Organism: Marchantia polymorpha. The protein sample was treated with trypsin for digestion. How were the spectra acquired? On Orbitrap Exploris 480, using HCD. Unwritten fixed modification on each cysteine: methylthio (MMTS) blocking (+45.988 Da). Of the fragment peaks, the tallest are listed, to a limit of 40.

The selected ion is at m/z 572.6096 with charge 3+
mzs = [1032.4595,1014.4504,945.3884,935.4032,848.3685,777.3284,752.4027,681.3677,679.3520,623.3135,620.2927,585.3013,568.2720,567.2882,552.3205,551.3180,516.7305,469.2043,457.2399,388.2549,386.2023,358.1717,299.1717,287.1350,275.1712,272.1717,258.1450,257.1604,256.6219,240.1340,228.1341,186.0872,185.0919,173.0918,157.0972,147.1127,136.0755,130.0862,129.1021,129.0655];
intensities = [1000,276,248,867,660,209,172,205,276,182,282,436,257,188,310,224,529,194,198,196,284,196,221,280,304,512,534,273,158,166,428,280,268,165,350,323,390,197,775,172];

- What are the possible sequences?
  1) VQATGQVPSGGNSEEQK (99%)

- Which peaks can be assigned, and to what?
  129.1021 (y1-H2O), 130.0862 (y1-NH3), 147.1127 (y1), 157.0972 (int PS-CO), 173.0918 (int AT), 185.0919 (int PS), 186.0872 (int GQ), 228.1341 (b2), 257.1604 (y2-H2O), 258.1450 (y2-NH3), 275.1712 (y2), 287.1350 (int TGQ), 299.1717 (b3), 358.1717 (int QATG), 386.2023 (y3-H2O), 457.2399 (b5), 516.7305 (y10(2+)), 567.2882 (b6-H2O), 568.2720 (b6-NH3), 585.3013 (b6), 620.2927 (y5), 848.3685 (y8), 935.4032 (y9), 1014.4504 (y10-H2O), 1032.4595 (y10)

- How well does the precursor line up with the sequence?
  The calculated m/z comes out at 572.6113, for an error of -3.0 ppm.